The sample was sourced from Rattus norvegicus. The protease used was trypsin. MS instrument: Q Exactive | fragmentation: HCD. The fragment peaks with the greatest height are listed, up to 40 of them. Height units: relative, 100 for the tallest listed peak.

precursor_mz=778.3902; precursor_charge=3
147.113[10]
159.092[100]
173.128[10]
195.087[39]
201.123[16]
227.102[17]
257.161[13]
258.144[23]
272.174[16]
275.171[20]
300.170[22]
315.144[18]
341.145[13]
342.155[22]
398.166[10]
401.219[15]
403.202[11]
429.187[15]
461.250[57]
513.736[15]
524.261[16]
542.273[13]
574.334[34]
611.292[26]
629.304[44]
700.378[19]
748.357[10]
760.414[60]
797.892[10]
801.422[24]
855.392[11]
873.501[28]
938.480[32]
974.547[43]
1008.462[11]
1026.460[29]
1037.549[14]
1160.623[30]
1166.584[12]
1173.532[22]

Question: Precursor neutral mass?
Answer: 2332.149 Da [(m/z − 1.00728) × 3].

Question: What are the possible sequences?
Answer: GHFSLSPENGFWTIWLWQK
Assignment confidence: very high

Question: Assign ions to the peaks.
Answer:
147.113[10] [y1]
159.092[100] [imm. W]
173.128[10] [int. SL-CO]
195.087[39] [b2]
201.123[16] [int. SL]
227.102[17] [int. PE]
257.161[13] [y2-H2O]
258.144[23] [y2-NH3]
272.174[16] [int. IW-CO]
275.171[20] [y2]
300.170[22] [int. IW]
315.144[18] [int. WQ]
341.145[13] [int. PEN]
342.155[22] [b3]
398.166[10] [int. PENG]
401.219[15] [int. WTI]
403.202[11] [?]
429.187[15] [b4]
461.250[57] [y3]
513.736[15] [b10++]
524.261[16] [b5-H2O]
542.273[13] [b5]
574.334[34] [y4]
611.292[26] [b6-H2O]
629.304[44] [b6]
700.378[19] [?]
748.357[10] [?]
760.414[60] [y5]
797.892[10] [?]
801.422[24] [?]
855.392[11] [b8]
873.501[28] [y6]
938.480[32] [?]
974.547[43] [y7]
1008.462[11] [?]
1026.460[29] [b10]
1037.549[14] [?]
1160.623[30] [y8]
1166.584[12] [?]
1173.532[22] [b11]

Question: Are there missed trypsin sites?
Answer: Missed cleavages: none.

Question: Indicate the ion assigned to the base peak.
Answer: That's imm. W at m/z 159.092, in other words the immonium ion of tryptophan.

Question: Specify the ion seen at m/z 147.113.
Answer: The peak at m/z 147.113 is the ion y1, which here means the last residue (K), charge 1+.

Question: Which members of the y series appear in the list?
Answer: y1, y2, y3, y4, y5, y6, y7 and y8.